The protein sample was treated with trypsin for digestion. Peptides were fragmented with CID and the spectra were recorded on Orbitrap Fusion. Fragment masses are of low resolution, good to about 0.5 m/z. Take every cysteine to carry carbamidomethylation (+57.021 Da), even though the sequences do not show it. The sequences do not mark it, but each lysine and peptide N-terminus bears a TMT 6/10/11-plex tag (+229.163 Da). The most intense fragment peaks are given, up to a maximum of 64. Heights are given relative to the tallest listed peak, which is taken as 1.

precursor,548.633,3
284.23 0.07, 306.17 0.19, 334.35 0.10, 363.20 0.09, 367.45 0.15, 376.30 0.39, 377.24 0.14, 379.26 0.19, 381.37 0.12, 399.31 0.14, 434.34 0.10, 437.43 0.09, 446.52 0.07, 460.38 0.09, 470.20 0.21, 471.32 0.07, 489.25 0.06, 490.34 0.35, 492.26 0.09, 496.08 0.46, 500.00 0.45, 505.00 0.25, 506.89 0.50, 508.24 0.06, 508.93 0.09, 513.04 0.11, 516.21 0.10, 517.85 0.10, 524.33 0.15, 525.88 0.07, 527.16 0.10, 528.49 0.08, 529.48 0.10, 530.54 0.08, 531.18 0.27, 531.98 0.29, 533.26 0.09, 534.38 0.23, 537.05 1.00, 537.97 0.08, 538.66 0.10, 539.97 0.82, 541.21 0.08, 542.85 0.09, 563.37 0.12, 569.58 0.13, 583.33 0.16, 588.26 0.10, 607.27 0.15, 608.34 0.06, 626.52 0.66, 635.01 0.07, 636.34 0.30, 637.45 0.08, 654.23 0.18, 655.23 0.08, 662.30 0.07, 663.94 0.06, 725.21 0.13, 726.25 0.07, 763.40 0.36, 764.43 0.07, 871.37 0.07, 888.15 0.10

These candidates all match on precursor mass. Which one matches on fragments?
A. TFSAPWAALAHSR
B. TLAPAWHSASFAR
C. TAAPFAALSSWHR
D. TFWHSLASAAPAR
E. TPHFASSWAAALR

A, TFSAPWAALAHSR. b and y ions that find a matching peak: 9 for A, 1 for B, 1 for C, 5 for D and 2 for E.

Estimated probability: 0.99
Peaks accounted for:
m/z 363.20: y7^2
m/z 399.31: y3
m/z 460.38: b6^2 or b2-H2O
m/z 470.20: y4
m/z 471.32: y4 13C
m/z 496.08: b7^2
m/z 505.00: y9^2
m/z 531.18: b8^2 or y10-H2O^2
m/z 539.97: y10^2
m/z 542.85: parent-H2O^3
m/z 583.33: y5
m/z 636.34: b4
m/z 637.45: b4 13C
m/z 654.23: y6
m/z 655.23: y6 13C
m/z 725.21: y7
m/z 726.25: y7 13C